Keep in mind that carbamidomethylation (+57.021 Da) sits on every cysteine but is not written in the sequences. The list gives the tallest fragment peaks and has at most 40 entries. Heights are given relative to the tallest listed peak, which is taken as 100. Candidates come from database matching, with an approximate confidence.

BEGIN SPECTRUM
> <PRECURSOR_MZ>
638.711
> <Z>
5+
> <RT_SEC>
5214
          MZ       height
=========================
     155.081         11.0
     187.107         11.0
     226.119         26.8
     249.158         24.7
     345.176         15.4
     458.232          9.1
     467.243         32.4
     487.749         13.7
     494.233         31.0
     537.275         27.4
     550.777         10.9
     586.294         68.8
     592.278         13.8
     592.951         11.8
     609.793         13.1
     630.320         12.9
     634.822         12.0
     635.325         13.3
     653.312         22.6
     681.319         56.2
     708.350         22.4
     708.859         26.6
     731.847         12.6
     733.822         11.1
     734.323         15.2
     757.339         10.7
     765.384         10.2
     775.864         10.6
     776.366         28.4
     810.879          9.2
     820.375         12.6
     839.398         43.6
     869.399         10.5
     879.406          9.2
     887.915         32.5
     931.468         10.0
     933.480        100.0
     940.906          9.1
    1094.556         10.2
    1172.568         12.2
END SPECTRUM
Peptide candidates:
* VETHNHPTAIAPFPGASTGSGGEIRDEGATGR (0.90)
Modifications: none | Elemental formula: C134H209N43O48 | Explained intensity: 44% | Bond coverage: 10 of 31 | From protein: Phosphoribosylformylglycinamidine synthase (purL, Q9HXN2) | Order not fixed by the main ion series: V1-A9, A16-S17, G19-E23, I24-R32
Assignments: 226.119 [internal-PGA], 487.749 [y9^2], 494.233 [b9^2], 550.777 [b10^2], 586.294 [b11^2], 592.278 [y19^3], 634.822 [b12^2], 635.325 [b12^2 M+1], 681.319 [y14^2], 708.350 [b13^2], 731.847 [y15^2], 810.879 [y17^2], 839.398 [y18^2], 879.406 [y19-17^2], 887.915 [y19^2]

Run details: Taxonomy: Pseudomonas aeruginosa PAO1. Recorded for this sample: material: cells; medium: M9 minimal medium; time: 16 h (mid-log phase). The peptides result from digestion with trypsin. Run on Q Exactive.